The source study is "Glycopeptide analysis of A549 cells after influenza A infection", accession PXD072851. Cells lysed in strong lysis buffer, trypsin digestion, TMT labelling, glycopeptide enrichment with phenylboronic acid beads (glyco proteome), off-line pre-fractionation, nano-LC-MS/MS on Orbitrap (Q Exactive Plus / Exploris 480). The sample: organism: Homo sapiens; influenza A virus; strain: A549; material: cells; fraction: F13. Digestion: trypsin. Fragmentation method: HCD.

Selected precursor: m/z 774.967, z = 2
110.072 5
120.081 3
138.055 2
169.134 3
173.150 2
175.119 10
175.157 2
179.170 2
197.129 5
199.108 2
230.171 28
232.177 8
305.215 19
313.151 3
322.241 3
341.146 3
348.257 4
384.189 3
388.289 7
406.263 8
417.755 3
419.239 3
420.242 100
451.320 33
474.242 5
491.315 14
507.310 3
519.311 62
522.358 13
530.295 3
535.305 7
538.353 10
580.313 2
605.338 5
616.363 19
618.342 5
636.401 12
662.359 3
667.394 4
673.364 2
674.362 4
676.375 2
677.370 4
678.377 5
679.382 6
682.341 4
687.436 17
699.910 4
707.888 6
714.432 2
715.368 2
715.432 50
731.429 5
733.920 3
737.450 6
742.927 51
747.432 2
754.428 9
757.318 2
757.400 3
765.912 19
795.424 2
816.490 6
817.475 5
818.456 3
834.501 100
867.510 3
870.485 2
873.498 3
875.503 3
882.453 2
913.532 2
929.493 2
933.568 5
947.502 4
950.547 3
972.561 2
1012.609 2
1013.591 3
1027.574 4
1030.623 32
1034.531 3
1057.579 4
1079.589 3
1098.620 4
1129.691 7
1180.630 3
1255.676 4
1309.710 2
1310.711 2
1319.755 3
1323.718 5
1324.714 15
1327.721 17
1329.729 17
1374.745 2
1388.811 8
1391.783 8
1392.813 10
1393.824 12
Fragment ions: int. VP-CO (169.134) | int. VP (197.129) | int. PT (199.108) | whole tag (305.215) | int. PTN (313.151) | int. PTNA (384.189) | y5++ (417.755) | b1+ (420.242) | y1+ (451.320) | a2+ (491.315) | b2+ (519.311) | y2+ (522.358) | int. PVPTNA (580.313) | b3+ (616.363) | y3+ (636.401) | a4+ (687.436) | b4+ (715.432) | y4+ (737.450) | y5-H2O+ (816.490) | y5-NH3+ (817.475) | y5+ (834.501) | b6+ (913.532) | y6+ (933.568) | y7-H2O+ (1012.609) | y7-NH3+ (1013.591) | b7+ (1027.574) | y7+ (1030.623) | b8+ (1098.620) | y8+ (1129.691)
Peptide call: (+304.21)-DVPVPTNAK(+304.21) [0.99]
Mods: a TMTpro tag on the N-terminus and a TMTpro tag on K9 | Chemical formula: C57[13C]14H119N13[15N]4O20 | Matched intensity: 56% | Bond coverage: 8 of 8 | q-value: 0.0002 | Organism: Homo sapiens | Order not shown by the fragments: none
Probably co-isolated: (+304.21)-TEM(+15.99)LSESK(+304.21) (2+, m/z 774.93): b2+ (535.305) | y2+ (538.353) | y3+ (667.394) | b3+ (682.341) | y4+ (754.428) | b4+ (795.424) | y5+ (867.510) | b5+ (882.453)